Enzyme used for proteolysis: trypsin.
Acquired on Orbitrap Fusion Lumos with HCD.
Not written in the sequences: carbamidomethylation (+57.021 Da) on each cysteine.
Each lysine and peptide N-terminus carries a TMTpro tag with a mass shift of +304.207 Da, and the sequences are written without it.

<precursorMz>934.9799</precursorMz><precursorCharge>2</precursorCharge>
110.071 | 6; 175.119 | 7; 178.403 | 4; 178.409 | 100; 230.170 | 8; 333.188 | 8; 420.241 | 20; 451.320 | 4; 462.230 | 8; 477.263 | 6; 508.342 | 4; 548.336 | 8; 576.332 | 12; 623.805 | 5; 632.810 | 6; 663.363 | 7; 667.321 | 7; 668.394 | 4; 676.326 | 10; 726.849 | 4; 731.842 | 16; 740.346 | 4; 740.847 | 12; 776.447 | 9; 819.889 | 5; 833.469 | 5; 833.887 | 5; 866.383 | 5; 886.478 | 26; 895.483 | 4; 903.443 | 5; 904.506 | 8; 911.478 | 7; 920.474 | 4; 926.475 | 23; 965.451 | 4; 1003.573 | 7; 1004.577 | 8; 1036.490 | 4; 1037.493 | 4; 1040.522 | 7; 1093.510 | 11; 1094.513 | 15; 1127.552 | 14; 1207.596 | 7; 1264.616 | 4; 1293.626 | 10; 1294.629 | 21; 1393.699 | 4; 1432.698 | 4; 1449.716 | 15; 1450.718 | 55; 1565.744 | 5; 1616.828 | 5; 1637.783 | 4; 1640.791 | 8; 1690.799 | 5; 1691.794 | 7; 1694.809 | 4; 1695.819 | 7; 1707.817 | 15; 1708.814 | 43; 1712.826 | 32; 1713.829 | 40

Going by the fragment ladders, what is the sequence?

Precursor m/z 934.9799 at 2+ works out to 1867.945 Da neutral mass.

y ladder, starting at 19.018 for water plus a proton, read from the C-terminus:
y1 175.119: +156.101 = R
y3 333.188: +158.069 = maybe A + S, or G + T; order not shown
y4 462.230: +129.042 = E
y 866.383: +404.153 = an open gap
y 965.451: +99.068 = V
y 1036.490: +71.039 = A
y 1093.510: +57.020 = G
y 1293.626: +200.116 = maybe L/I + S, or T + V; order not shown
y 1449.716: +156.090 = maybe R, or G + V; order not shown
End of the y ladder to MH+: 419.24 = D with the terminal +304.21

b ions read from the N-terminal end; the starting point is a proton (1.007):
b1 420.241: +419.234 = D with the terminal +304.21
b2 477.263: +57.022 = G
b3 576.332: +99.069 = V
b4 663.363: +87.031 = S
b5 776.447: +113.084 = L/I
b6 833.469: +57.022 = G
b7 904.506: +71.037 = A
b8 1003.573: +99.067 = V

Putting the steps together: DGVSLGAV[404.153 Da]E[158.069 Da]R. This is not a full sequence. Any L could be I.

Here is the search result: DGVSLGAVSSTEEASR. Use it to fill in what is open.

The gap of 404.153 is SSTE, calculated 404.154.
The gap of 158.069 is AS, calculated 158.069.
Its calculated mass is 1867.945 Da, and the precursor gives 1867.945.

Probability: 0.99
Peak identities:
175.119: y(1)
333.188: y(3)
420.241: b(1)
462.230: y(4)
477.263: b(2)
548.336: a(3)
576.332: b(3)
663.363: b(4)
776.447: b(5)
833.469: b(6)
866.383: y(8)
904.506: b(7)
965.451: y(9)
1003.573: b(8)
1004.577: b(8) iso1
1036.490: y(10)
1037.493: y(10) iso1
1093.510: y(11)
1293.626: y(13)
1432.698: y(15)-NH3
1449.716: y(15)